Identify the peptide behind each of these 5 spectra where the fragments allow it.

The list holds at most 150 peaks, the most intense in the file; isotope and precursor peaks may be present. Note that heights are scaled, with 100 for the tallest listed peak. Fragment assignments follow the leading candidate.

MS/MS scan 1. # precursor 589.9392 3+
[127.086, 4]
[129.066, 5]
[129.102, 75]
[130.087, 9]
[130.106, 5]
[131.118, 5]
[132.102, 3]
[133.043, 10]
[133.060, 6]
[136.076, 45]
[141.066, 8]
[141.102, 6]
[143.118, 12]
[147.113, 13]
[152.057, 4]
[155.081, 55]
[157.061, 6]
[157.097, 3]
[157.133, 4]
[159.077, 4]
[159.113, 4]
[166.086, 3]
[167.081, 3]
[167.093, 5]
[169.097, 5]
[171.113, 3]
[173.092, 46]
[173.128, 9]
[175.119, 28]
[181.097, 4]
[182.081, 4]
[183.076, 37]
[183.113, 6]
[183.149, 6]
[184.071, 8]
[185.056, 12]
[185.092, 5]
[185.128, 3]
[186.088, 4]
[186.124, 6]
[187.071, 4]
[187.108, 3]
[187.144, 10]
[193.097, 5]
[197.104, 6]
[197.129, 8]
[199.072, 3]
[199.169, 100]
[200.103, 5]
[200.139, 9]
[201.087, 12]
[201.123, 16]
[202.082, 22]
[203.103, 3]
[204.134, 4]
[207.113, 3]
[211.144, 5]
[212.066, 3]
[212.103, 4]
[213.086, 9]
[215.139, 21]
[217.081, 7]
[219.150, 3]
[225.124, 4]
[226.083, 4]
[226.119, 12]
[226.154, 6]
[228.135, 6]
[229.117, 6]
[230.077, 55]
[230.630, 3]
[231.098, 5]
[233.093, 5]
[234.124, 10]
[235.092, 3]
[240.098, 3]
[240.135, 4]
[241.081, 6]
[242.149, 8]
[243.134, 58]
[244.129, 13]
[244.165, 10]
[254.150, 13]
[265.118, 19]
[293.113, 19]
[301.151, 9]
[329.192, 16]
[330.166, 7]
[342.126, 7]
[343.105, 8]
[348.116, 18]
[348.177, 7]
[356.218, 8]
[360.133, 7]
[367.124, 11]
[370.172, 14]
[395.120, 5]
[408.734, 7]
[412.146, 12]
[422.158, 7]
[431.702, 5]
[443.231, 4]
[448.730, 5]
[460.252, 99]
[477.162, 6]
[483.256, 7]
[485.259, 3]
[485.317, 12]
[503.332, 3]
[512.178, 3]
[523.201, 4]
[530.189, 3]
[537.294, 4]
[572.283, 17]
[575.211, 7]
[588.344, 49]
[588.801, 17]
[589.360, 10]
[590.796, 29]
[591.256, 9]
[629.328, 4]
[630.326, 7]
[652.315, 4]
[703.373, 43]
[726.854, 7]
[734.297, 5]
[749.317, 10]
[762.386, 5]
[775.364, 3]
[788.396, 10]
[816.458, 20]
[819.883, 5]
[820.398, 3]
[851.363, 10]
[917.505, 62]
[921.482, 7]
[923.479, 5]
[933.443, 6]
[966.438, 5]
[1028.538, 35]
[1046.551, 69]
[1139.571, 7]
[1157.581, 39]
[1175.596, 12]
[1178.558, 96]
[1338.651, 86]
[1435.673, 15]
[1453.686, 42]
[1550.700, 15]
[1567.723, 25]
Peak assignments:
136.076  Y immonium
173.092  a2
175.119  y1
183.076  b2-18
201.087  b2
230.630  y4(2+)
330.166  internal TLD
408.734  y7(2+)
412.146  b4-18
422.158  internal YEE
460.252  y4
523.201  internal YEET
575.211  b5-18
703.373  y6
726.854  y12(2+)
775.364  y13-18(2+)
816.458  y7
819.883  y14(2+)
917.505  y8
1028.538  y9-18
1046.551  y9
1157.581  y10-18
1175.596  y10
1338.651  y11
1435.673  y12-17
1550.700  y13-17
1567.723  y13
Proposed sequence: EAN(deam)NYEETLDKPTSR (0.90) / EANN(deam)YEETLDKPTSR (0.10)

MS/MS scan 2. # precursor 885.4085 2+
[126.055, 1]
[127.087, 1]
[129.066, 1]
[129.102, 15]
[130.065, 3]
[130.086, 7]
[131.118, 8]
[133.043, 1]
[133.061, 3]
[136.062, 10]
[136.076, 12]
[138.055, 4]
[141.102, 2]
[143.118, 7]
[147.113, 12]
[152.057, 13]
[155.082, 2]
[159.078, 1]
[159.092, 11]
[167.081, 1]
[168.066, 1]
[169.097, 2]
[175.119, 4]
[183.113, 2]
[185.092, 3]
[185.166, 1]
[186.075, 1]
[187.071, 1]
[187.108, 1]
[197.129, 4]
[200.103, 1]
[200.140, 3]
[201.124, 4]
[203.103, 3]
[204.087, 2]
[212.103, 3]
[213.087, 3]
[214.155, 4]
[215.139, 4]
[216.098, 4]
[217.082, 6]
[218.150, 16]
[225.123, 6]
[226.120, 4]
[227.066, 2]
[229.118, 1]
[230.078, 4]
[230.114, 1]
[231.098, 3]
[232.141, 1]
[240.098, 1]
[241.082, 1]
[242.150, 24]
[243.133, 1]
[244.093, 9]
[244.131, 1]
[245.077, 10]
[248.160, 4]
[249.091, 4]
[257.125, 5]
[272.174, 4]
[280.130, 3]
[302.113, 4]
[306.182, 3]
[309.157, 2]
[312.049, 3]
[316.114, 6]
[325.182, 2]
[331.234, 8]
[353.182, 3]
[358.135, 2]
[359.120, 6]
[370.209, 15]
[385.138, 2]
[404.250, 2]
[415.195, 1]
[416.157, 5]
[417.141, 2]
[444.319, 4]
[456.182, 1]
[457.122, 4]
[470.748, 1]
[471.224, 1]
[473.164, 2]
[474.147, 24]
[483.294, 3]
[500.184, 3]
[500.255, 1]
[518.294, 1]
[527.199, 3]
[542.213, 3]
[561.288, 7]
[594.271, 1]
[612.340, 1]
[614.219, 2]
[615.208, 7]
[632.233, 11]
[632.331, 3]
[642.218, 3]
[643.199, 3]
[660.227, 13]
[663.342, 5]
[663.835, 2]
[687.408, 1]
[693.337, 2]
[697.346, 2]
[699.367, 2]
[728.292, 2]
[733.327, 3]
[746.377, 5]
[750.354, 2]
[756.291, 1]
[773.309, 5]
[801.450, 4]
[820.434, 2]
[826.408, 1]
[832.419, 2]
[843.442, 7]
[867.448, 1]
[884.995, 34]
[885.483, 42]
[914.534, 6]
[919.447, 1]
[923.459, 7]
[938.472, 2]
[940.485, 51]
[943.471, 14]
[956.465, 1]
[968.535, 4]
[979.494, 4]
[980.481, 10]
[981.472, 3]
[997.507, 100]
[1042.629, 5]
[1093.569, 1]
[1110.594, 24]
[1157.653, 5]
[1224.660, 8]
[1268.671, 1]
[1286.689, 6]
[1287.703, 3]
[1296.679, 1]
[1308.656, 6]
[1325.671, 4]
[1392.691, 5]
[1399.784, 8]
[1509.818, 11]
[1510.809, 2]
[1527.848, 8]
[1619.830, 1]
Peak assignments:
127.087  internal GP-28
129.102  y1-18
130.086  y1-17
147.113  y1
155.082  internal GP
159.092  W immonium
183.113  internal VT-18
201.124  internal VT
212.103  internal PN
216.098  internal Q(deam)N-28
217.082  a2
227.066  b2-18
230.078  internal ND
244.093  internal Q(deam)N
245.077  b2
248.160  y2
302.113  internal DW
309.157  internal PPN
359.120  b3
404.250  y4
415.195  internal DWI
416.157  internal NDW
457.122  b4-17
470.748  y9(2+)
474.147  b4
518.294  y5
632.233  a5
632.331  y6
642.218  b5-18
643.199  b5-17
660.227  b5
697.346  y13-18(2+)
746.377  y7
756.291  b6-17
773.309  b6
826.408  y8-17
923.459  y9-17
940.485  y9
979.494  y10-18
980.481  y10-17
997.507  y10
1093.569  y11-17
1110.594  y11
1296.679  y12
Proposed sequence: DQ(deam)NDWIGPPNNNGVTK (0.60) / DQN(deam)DWIGPPNNNGVTK (0.35)

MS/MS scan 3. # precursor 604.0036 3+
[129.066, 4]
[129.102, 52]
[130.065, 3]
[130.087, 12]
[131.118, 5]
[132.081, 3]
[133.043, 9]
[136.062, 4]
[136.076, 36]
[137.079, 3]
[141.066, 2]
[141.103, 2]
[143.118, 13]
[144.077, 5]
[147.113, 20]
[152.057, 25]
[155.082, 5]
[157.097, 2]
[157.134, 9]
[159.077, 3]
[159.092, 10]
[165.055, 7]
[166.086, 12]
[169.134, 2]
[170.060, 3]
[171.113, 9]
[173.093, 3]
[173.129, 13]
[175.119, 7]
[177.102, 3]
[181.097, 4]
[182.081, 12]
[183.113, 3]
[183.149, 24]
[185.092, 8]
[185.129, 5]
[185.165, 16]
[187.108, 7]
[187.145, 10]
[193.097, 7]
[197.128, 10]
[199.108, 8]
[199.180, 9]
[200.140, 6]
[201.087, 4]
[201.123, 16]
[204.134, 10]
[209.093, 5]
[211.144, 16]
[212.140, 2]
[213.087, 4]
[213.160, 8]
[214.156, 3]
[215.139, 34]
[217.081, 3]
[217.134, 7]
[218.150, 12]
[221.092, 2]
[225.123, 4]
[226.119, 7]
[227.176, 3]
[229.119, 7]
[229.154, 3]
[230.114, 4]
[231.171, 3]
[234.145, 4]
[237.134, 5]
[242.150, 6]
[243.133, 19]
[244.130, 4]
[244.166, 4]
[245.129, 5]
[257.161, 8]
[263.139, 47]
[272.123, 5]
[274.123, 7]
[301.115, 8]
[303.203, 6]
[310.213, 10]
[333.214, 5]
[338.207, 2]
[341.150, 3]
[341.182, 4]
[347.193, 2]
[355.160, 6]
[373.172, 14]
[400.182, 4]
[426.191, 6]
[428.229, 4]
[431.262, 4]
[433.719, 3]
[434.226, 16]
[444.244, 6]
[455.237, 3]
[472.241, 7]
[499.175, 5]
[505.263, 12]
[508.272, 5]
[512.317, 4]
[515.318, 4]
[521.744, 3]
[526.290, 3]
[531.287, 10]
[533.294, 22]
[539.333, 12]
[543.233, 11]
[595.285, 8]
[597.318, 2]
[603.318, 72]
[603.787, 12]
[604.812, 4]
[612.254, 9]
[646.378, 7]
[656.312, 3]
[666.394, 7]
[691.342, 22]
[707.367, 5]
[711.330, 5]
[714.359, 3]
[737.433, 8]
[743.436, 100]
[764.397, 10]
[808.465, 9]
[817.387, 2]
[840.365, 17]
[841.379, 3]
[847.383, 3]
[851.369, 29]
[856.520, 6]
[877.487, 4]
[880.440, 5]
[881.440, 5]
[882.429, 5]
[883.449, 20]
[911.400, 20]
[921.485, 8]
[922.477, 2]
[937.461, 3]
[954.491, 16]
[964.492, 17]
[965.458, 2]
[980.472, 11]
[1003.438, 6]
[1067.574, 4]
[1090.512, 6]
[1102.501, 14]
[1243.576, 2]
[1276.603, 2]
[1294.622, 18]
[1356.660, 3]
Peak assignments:
129.102  y1-18
130.087  y1-17
147.113  y1
171.113  a2
181.097  b2-18
199.108  b2
200.140  y2-18
201.123  y2-17
218.150  y2
272.123  internal Q(deam)AA
310.213  internal PIV
341.182  internal PDK
347.193  y3
400.182  internal QQ(deam)AA
433.719  b8-17(2+)
434.226  y4
526.290  internal PIVSE
533.294  y5
646.378  y6
743.436  y7
856.520  y8
883.449  b8
937.461  b9-17
954.491  b9
1067.574  b10
Proposed sequence: TPDKLQQ(deam)AALPIVSEAK (0.50) / TPDKLQ(deam)QAALPIVSEAK (0.45)

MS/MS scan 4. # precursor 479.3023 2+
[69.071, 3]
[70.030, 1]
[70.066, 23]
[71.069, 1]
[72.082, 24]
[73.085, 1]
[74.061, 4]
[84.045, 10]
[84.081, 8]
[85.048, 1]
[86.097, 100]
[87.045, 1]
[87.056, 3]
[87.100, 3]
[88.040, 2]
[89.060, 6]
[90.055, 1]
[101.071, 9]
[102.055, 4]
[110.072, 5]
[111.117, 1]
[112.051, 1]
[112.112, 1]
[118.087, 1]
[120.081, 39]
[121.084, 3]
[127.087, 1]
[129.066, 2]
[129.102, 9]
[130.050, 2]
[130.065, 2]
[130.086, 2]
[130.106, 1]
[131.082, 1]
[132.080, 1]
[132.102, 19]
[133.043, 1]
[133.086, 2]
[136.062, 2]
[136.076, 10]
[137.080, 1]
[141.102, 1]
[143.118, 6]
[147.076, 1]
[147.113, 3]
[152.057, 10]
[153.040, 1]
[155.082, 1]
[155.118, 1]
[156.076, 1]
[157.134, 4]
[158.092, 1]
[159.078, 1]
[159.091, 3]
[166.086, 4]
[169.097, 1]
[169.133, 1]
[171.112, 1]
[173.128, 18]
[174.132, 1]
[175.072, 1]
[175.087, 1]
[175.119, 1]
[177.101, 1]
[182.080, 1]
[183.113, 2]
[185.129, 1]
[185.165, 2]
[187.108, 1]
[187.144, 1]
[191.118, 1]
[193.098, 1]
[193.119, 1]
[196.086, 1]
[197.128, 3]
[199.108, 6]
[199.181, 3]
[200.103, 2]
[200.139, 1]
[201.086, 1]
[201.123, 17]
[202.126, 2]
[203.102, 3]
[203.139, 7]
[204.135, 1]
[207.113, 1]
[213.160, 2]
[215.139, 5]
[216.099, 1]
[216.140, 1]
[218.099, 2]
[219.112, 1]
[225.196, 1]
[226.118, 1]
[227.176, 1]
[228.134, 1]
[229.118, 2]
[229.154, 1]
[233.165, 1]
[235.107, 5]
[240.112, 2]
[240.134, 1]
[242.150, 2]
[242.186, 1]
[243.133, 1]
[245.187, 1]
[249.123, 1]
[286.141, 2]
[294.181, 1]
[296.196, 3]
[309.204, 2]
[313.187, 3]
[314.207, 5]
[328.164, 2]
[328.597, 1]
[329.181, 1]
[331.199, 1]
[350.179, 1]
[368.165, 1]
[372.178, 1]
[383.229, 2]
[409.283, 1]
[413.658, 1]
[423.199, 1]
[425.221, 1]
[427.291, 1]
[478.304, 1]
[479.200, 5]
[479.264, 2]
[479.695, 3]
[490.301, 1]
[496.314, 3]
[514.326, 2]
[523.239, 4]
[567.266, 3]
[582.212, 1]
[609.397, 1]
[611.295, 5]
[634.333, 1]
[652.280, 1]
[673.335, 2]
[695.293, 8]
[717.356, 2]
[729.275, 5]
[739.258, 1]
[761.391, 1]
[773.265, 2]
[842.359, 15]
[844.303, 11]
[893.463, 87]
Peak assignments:
72.082  V immonium
73.085  V immonium+i
74.061  a1
84.045  Q-17 immonium
85.048  Q-17 immonium+i
86.097  L/I immonium
87.100  L/I immonium+i
101.071  Q immonium
132.102  y1
173.128  a2
174.132  a2+i
183.113  b2-18
185.129  y2-18
201.123  b2
202.126  b2+i
203.139  y2
296.196  b3-18
313.187  y3-18
314.207  b3
329.181  internal SIQ
331.199  y3
409.283  b4-18
427.291  b4
496.314  b5-18
514.326  b5
609.397  b6-18
Proposed sequence: TVLLSIQAL (0.65) / other (0.35)

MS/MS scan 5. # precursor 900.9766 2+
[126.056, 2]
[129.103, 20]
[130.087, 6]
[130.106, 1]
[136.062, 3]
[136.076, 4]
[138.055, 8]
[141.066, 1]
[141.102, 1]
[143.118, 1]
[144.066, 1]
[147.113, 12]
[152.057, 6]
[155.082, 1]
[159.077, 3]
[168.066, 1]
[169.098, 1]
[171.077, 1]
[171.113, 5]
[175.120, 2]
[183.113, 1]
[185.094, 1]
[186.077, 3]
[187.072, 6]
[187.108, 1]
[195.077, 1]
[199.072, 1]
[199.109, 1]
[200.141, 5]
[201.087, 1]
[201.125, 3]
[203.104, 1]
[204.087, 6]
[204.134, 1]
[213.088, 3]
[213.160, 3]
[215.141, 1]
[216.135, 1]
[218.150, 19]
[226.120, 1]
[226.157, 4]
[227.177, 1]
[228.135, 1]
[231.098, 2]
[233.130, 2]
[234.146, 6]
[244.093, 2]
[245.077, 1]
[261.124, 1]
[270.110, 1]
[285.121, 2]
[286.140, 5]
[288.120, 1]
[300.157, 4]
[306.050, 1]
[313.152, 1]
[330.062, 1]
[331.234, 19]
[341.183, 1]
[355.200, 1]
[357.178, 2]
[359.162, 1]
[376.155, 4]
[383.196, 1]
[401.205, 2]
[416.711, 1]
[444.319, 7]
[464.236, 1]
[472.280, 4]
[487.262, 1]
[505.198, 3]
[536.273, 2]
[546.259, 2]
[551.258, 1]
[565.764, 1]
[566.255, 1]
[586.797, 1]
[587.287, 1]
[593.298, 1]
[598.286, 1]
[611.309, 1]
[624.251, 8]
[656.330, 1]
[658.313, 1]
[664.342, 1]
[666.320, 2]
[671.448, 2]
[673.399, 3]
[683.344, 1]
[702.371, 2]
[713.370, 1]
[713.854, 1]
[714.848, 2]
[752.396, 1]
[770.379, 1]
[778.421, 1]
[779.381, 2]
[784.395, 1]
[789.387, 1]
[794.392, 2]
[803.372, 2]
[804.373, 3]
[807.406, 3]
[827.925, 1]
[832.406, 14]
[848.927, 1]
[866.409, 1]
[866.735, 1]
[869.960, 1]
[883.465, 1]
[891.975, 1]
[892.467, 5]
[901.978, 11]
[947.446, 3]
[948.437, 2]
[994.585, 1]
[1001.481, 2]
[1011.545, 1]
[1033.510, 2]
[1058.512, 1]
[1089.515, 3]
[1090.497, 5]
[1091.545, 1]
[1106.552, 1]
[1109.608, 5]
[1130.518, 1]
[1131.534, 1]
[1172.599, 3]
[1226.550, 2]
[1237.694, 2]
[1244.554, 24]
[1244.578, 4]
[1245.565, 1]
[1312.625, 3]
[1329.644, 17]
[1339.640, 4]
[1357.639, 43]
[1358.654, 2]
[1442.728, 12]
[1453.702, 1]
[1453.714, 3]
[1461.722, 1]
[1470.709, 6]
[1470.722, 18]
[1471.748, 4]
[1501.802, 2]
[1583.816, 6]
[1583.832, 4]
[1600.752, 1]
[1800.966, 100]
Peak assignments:
129.103  y1-18
130.087  y1-17
130.106  y1-18+i
136.076  Y immonium
143.118  a2
147.113  y1
171.113  b2
200.141  y2-18
201.125  y2-17
218.150  y2
270.110  internal GET-18
288.120  internal GET
300.157  b3
331.234  y3
357.178  internal ENI
383.196  b4-18
401.205  b4
444.319  y4
546.259  b5-18
551.258  internal H(cam)ENI
565.764  b9(2+)
671.448  y6
789.387  b7-18
807.406  y13-17(2+)
827.925  b14(2+)
891.975  precursor-18(2+)
892.467  precursor-17(2+)
994.585  y8
1001.481  b8
1109.608  y9
1130.518  b9
1226.550  b10-18
1237.694  y10
1244.554  b10
1245.565  b10+i
1329.644  a11
1339.640  b11-18
1357.639  b11
1358.654  b11+i
1442.728  a12
1453.702  b12-17
1470.722  b12
1501.802  y12
1583.816  b13
Proposed sequence: LGETYKDH(cam)ENIIIAK (0.70) / other (0.30)

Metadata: Species sampled: Mus musculus. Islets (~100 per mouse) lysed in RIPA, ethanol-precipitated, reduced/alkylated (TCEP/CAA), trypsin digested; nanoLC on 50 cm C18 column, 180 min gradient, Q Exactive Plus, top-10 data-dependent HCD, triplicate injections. Digestion protease: trypsin. Multiply charged fragments may be listed at their singly charged m/z, since the data were charge-deconvoluted.